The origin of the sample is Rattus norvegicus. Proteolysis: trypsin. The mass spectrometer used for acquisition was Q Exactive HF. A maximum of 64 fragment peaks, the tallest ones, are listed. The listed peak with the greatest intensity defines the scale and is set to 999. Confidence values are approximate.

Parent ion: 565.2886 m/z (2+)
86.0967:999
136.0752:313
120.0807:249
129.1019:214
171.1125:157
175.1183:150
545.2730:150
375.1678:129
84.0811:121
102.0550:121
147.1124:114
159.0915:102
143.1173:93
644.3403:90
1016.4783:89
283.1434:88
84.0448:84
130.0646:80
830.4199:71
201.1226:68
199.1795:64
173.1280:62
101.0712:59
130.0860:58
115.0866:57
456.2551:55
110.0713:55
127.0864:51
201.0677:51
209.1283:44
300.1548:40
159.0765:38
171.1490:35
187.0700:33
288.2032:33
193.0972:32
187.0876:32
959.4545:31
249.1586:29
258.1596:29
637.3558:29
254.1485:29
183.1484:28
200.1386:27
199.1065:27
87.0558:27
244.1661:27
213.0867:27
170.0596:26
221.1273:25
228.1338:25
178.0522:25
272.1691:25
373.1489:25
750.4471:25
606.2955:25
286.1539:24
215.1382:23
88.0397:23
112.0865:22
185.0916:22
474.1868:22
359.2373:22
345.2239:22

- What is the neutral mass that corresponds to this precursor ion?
  Applying (m/z − 1.00728) × 2 yields 1128.563 Da.

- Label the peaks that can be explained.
  86.0967 [imm L/I], 129.1019 [y1-H2O], 171.1125 [b2], 545.2730 [y4], 375.1678 [y2], 84.0811 [imm K-NH3], 102.0550 [imm E], 147.1124 [y1], 159.0915 [imm W], 143.1173 [a2], 644.3403 [y5], 1016.4783 [y8], 84.0448 [imm E-H2O], 830.4199 [y6], 130.0860 [y1-NH3], 456.2551 [internal-WVGL], 300.1548 [b3], 159.0765 [internal-GE-CO], 187.0700 [internal-GE], 959.4545 [y7], 258.1596 [internal-WV-CO], 373.1489 [internal-GEW], 286.1539 [internal-WV]

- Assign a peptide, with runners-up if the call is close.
  LGEWVGLC(nem)K
Estimated confidence: firm, 99%